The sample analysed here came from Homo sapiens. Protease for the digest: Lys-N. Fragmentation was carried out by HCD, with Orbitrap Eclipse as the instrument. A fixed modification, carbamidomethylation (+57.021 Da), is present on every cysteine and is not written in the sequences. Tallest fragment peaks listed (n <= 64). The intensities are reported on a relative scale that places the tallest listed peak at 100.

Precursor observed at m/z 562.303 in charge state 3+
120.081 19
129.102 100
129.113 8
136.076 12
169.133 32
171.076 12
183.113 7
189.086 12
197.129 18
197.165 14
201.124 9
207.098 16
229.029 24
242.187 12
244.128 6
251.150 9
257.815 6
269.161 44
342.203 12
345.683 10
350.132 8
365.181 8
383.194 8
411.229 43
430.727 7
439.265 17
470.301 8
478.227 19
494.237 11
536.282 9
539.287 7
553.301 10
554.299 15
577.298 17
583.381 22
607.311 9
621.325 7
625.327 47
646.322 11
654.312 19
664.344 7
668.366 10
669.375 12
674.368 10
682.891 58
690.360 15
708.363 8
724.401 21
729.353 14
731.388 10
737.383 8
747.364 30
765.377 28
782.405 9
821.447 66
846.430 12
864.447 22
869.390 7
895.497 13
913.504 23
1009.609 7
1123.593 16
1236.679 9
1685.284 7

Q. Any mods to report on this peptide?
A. Negative.

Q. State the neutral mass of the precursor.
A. Using (m/z − 1.00728) × 3, the mass is 1683.887 Da.

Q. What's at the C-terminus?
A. The residue is leucine or isoleucine (L/I).

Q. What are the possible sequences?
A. KDYAVSTVPVADGLHL (confidence 0.99)

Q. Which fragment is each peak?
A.
y8	821.447
y6	625.327
y2	269.161
y8^2	411.229
b7-H2O	747.364
b7	765.377
b8	864.447
y7	724.401
b4	478.227
b5	577.298
y4	439.265
y5	554.299
imm(Y)	136.076
b8-H2O	846.430
b6-H2O	646.322
int PVADGL	553.301
y6-H2O	607.311
y5-H2O	536.282
y2-H2O	251.150
b7^2	383.194
a7	737.383
int DYA	350.132
b2	244.128

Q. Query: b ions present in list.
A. b2, b4, b5, b7 and b8.

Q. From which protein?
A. N(G),N(G)-dimethylarginine dimethylaminohydrolase 1 (DDAH1, O94760), residues 159 to 174.

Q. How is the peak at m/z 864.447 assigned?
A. The m/z 864.447 peak is b8, meaning the first 8 residues (KDYAVSTV), charge 1+.

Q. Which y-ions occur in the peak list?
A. y2, y4, y5, y6, y7 and y8.